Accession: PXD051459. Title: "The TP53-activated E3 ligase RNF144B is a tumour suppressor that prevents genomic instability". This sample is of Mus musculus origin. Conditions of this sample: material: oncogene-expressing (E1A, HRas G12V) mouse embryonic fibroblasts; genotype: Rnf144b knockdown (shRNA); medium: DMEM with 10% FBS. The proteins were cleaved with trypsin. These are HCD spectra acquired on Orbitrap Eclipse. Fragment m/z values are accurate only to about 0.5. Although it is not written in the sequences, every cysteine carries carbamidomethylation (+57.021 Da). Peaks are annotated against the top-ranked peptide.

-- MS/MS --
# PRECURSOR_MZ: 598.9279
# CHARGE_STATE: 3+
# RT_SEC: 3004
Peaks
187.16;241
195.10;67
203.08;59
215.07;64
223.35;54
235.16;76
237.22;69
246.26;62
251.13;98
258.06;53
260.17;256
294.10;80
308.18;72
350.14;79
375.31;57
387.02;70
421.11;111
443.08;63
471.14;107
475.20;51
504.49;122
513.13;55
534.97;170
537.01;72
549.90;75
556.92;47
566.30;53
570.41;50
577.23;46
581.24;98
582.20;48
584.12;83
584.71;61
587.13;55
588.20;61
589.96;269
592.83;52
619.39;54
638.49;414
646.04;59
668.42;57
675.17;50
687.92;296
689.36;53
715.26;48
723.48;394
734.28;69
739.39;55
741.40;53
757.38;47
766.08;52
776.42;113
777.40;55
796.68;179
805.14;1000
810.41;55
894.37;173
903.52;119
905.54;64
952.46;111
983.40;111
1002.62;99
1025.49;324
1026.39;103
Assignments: {"187.16": "b_2", "260.17": "y_2", "350.14": "b_3", "375.31": "y_3", "421.11": "b_4", "504.49": "y_4 or y_8-H2O^2", "619.39": "y_5", "638.49": "y_10^2", "687.92": "y_11^2", "723.48": "y_12^2", "734.28": "y_6", "805.14": "y_13^2", "894.37": "y_7", "1025.49": "y_8", "1026.39": "y_8+i"}
Sequence: GEYAVHIMCDDEDIK [0.99]
PTMs: only the fixed ones; Molecular formula: C75H115N19O28S2; Monoisotopic mass: 1793.7600 Da; Matched intensity: 50%; Bond coverage: 10 of 14; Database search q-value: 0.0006; Source protein: Filamin-B (Flnb, Q80X90); Position in protein: 614-628; Taxon: Mus musculus; Cleavage: one end was not made by the enzyme